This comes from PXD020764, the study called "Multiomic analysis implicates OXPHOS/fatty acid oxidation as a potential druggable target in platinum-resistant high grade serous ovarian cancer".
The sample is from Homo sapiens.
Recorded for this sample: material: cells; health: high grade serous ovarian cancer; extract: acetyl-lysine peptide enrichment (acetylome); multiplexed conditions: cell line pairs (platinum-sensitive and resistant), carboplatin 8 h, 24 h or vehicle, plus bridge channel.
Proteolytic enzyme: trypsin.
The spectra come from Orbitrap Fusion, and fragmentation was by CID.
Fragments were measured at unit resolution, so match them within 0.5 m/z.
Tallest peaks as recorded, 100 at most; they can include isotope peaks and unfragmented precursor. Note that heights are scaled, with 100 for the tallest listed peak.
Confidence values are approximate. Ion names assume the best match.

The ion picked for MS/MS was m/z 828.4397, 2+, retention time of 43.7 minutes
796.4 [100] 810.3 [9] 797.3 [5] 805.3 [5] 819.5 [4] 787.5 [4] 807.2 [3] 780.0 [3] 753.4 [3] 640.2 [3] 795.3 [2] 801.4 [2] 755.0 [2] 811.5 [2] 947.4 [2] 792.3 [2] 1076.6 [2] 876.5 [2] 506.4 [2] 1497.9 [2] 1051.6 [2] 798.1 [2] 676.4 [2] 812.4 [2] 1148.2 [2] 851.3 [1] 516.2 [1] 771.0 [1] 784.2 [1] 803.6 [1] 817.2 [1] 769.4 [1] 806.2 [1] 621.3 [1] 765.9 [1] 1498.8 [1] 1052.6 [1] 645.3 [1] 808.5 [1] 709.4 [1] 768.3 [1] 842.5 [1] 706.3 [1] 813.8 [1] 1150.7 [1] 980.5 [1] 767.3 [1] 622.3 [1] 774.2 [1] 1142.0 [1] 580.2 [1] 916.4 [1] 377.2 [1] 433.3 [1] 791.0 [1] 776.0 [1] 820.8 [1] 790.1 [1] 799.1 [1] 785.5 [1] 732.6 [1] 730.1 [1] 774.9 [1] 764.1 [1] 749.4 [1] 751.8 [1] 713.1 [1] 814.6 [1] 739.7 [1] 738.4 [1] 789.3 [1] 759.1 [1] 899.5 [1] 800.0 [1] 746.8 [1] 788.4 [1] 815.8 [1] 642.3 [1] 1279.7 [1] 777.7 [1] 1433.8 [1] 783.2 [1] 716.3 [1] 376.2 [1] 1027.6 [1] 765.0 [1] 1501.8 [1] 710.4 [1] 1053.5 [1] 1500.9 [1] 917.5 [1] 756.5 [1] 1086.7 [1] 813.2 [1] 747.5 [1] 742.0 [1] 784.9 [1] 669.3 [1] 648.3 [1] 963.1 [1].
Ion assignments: 805.3 -> b4, 819.5 -> p-H2O++, 787.5 -> b4-H2O, 640.2 -> y9++, 947.4 -> b6, 806.2 -> b4 isotope
Call: (tmt)-FEK(ac)EAAEM(ox)GK(tmt)
Conf.: 0.90
Formula: C67[13C]8H120N14[15N]2O23S
Calculated mass: 1654.8642 Da
Bonds covered: 3 of 9
Neutral mass: 1654.865 Da